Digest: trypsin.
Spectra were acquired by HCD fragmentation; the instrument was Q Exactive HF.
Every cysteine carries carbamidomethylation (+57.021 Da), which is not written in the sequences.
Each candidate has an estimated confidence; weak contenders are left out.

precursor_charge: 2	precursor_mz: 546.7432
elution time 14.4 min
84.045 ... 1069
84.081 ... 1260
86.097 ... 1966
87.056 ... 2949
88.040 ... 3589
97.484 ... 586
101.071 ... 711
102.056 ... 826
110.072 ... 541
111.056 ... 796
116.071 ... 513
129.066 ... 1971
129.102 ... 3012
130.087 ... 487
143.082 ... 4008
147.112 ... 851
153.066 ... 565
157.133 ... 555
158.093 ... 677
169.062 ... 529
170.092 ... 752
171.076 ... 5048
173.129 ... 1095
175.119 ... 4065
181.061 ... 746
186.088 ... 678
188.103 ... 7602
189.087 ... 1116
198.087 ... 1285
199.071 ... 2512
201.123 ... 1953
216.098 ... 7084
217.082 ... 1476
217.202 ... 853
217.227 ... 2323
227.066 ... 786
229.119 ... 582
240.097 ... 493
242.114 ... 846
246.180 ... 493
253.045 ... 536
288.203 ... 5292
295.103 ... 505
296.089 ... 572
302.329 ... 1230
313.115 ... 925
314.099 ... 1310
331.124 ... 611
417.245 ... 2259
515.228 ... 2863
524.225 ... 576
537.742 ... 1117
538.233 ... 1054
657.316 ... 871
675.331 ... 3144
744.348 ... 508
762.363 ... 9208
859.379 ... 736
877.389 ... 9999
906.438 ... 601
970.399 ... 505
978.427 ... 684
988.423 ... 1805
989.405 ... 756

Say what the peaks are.
m/z 175.119: y1+
m/z 288.203: y2+
m/z 417.245: y3+
m/z 675.331: y5+
m/z 762.363: y6+
m/z 877.389: y7+
m/z 216.098: b2+
m/z 331.124: b3+
m/z 158.093: y1-NH3+
m/z 657.316: y5-H2O+
m/z 744.348: y6-H2O+
m/z 859.379: y7-H2O+
m/z 198.087: b2-H2O+
m/z 199.071: b2-NH3+
m/z 313.115: b3-H2O+
m/z 314.099: b3-NH3+
m/z 87.056: a1+
m/z 188.103: a2+
m/z 537.742: prec-H2O++
m/z 538.233: prec-NH3++
m/z 189.087: int. TD-CO
m/z 217.082: int. TD
m/z 84.045: immonium E-H2O
m/z 86.097: immonium L/I
m/z 88.040: immonium D
m/z 102.056: immonium E

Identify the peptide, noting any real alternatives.
NTDSEEELR
Certainty: 99%

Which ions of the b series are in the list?
b2 and b3.

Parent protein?
Calmodulin/ calcium-binding protein/ EF-Hand superfamily protein (QR46_4440, A0A132NND3), residues 83 to 91.